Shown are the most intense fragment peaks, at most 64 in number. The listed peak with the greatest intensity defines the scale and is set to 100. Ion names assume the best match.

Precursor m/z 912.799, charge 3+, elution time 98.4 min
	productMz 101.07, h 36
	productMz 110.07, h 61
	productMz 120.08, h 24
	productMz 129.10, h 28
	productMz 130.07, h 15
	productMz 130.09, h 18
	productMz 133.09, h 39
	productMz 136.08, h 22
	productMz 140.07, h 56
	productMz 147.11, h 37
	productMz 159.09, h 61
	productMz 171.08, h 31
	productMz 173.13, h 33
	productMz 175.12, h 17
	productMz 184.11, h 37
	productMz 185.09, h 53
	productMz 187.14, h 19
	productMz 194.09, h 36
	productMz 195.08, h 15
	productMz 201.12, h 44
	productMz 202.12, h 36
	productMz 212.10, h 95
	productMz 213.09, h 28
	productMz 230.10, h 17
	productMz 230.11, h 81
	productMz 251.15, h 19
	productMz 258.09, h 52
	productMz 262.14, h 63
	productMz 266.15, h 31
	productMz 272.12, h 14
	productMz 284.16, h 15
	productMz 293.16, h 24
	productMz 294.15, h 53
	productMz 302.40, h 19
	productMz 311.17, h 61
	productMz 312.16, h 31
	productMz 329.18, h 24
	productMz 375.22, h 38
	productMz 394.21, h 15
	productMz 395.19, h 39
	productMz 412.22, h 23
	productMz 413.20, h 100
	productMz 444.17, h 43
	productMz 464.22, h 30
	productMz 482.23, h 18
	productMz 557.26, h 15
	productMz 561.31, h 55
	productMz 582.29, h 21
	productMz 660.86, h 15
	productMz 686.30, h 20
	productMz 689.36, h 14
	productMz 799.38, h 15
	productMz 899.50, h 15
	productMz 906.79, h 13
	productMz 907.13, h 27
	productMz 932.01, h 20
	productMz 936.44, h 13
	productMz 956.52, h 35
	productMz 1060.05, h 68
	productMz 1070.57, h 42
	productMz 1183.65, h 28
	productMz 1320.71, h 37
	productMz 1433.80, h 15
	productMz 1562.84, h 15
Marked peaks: 101.07 a1 | 110.07 immonium H | 129.10 y1-H2O | 130.09 y1-NH3 | 147.11 y1 | 159.09 immonium W | 173.13 internal TV-CO | 201.12 internal TV | 202.12 a2 | 212.10 b2-H2O | 213.09 b2-NH3 | 230.10 internal PC(+57.02)-CO | 230.11 b2 | 251.15 internal LH | 258.09 internal PC(+57.02) | 262.14 y2 | 311.17 b3-H2O | 312.16 b3-NH3 | 329.18 b3 | 375.22 y3 | 412.22 b4-H2O | 413.20 b4-NH3 | 444.17 internal PC(+57.02)W | 557.26 internal PC(+57.02)WI | 561.31 y4 | 660.86 y11++ | 686.30 internal PC(+57.02)WIE | 689.36 y5 | 799.38 internal PC(+57.02)WIEL | 899.50 y7 | 906.79 precursor-H2O+++ | 907.13 precursor-NH3+++ | 956.52 y8 | 1060.05 y17++ | 1070.57 y9 | 1183.65 y10 | 1320.71 y11 | 1433.80 y12 | 1562.84 y13
Assignment: QTVTSTPC(+57.02)WIELHLNGPLQWLDK
P(correct): 99%
Lower-ranked matches: none
Mods: carbamidomethylation on C8; Molecular formula: C124H190N32O36S; Monoisotopic mass: 2735.3741 Da; Explained intensity: 68%; Bond coverage: 15 of 22; Neutral mass: 2735.375 Da; Residues the ladder does not order: Q1-T2, T4-T6, P7-I10, P17-L18

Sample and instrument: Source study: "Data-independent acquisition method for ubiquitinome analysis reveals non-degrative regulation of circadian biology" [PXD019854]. The biological source of the sample is Homo sapiens. Recorded for this sample: strain: U2OS; material: cells; treatment: MG132 (proteasome inhibitor); dose: 10 µM; time: 4 h; medium: DMEM with 10% fetal bovine serum; extract: diGly (K-ε-GG) antibody enrichment; fraction: pool P2. Proteolytic enzyme: trypsin. MS instrument: Q Exactive | fragmentation: HCD.